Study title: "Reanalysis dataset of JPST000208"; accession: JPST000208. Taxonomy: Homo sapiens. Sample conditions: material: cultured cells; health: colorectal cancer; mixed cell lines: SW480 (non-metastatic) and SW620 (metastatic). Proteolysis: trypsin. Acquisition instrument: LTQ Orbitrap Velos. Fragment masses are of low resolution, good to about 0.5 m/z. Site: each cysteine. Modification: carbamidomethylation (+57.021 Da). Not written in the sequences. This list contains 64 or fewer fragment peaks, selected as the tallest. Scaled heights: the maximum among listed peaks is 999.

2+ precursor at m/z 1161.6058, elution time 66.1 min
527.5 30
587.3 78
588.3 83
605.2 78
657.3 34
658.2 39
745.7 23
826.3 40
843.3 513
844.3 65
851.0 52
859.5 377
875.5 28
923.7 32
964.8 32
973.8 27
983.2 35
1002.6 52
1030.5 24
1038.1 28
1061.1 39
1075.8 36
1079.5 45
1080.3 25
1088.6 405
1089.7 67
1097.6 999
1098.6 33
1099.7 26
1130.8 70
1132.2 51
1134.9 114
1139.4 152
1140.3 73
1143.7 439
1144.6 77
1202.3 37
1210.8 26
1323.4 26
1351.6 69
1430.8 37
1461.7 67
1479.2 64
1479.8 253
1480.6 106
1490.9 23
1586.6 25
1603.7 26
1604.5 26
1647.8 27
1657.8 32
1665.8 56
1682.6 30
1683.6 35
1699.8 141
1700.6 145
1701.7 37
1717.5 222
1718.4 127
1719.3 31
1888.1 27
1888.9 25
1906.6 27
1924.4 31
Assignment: RLEEEADRLITYLDQTTQK, secure
Chemical formula: C99H164N28O36
Monoisotopic mass: 2321.1863 Da
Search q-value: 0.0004
Protein match: Cullin-4B (CUL4B, Q13620)
Residues: 420-438
Identified fragments:
587.3,y5-18
588.3,y5-17
605.2,y5
657.3,b5
826.3,b7-17
843.3,b7
844.3,b7+i
859.5,b14(2+)
1079.5,y9-18
1088.6,b18(2+)
1097.6,y9
1098.6,y9+i
1479.8,y12
1480.6,y12+i
1647.8,y14-18
1665.8,y14
1699.8,b14-18
1700.6,b14-18+i